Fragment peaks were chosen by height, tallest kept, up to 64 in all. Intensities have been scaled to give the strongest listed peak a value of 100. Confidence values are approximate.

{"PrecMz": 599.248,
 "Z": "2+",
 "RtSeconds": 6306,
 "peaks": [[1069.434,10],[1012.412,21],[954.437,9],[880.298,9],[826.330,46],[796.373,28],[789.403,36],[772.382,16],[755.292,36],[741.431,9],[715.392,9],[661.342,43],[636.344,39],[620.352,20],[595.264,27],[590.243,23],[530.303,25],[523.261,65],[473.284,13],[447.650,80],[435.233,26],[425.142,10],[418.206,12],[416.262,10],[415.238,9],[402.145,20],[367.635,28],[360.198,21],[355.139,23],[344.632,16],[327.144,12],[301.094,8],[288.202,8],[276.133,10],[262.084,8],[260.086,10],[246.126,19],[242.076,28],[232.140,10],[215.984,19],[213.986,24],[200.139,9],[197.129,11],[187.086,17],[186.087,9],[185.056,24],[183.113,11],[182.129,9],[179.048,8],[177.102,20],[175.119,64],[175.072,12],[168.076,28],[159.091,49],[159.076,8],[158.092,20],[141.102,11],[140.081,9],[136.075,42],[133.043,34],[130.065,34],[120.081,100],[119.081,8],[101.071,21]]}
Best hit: QGWAC(cam)C(cam)PYR - very high
Formula: C51H72N16O14S2; Monoisotopic mass: 1196.4855 Da; Explained intensity: 34%; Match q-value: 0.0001; From protein: Progranulin (GRN, P28799); Residues: 539-547; Measured neutral mass: 1196.481 Da; Stretches of unproven order: P7-Y8
Ions assigned:
| m/z | ion |
|---|---|
| 175.119 | y1 |
| 435.233 | y3 |
| 595.264 | y4 |
| 755.292 | y5 |
| 826.330 | y6 |
| 1012.412 | y7 |
| 1069.434 | y8 |
| 186.087 | b2 |
| 418.206 | y3-NH3 |
| 168.076 | b2-H2O |
| 355.139 | b3-NH3 |
| 101.071 | a1 |
| 158.092 | a2 |
| 590.243 | p-H2O++ |
| 133.043 | immonium C(cam) |
| 136.075 | immonium Y |
| 159.091 | immonium W |
Another precursor seems to contribute: DSGFQMNQLR [z=2] - b3 260.086, y2 288.202, y3 416.262, y4 530.303, y5 661.342, y6 789.403

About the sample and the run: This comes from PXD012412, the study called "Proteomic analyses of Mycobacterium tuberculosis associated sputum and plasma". Organisms in this study: Mycobacterium tuberculosis and Homo sapiens. Conditions of this sample: extract: FASP tryptic digest. Digestion of the proteins employed trypsin. Instrument: Q Exactive (fragmentation by HCD).